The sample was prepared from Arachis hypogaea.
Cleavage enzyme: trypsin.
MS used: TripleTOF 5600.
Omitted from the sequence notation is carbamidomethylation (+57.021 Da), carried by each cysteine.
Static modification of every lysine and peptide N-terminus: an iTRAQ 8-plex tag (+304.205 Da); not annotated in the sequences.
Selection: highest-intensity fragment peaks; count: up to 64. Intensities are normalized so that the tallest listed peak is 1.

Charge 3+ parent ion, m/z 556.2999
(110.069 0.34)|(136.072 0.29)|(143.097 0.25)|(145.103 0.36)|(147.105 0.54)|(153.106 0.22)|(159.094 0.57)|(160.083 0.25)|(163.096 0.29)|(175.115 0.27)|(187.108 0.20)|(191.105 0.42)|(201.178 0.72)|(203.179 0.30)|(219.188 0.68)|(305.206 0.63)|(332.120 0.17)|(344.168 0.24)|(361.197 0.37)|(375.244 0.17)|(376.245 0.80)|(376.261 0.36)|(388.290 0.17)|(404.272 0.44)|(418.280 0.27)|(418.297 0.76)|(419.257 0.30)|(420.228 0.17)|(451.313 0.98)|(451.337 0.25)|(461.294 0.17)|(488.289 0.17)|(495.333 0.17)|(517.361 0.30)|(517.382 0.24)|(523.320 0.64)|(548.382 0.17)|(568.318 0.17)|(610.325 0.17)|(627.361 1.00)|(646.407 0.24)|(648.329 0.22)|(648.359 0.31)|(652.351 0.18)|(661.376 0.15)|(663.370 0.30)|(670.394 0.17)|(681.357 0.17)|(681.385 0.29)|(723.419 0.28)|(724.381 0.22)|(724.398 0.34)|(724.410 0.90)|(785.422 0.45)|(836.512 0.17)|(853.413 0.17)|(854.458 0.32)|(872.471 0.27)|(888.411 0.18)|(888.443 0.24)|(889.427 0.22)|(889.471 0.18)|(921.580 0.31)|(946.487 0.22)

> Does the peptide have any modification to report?
Modifications to report: none.

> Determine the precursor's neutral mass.
1665.878 Da; that is (m/z − 1.00728) times 3.

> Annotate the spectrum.
376.245 (b_1); 495.333 (a_2); 523.320 (b_2); 610.325 (y_5-NH3); 627.361 (y_5); 670.394 (b_3); 724.410 (y_6); 785.422 (b_4)

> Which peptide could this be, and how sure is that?
AFFDSAPPLQNR 99%

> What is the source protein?
DNA/pantothenate metabolism flavoprotein C-terminal domain-containing protein (Ahy_B03g065876, A0A445A2K1), residues 20 to 31.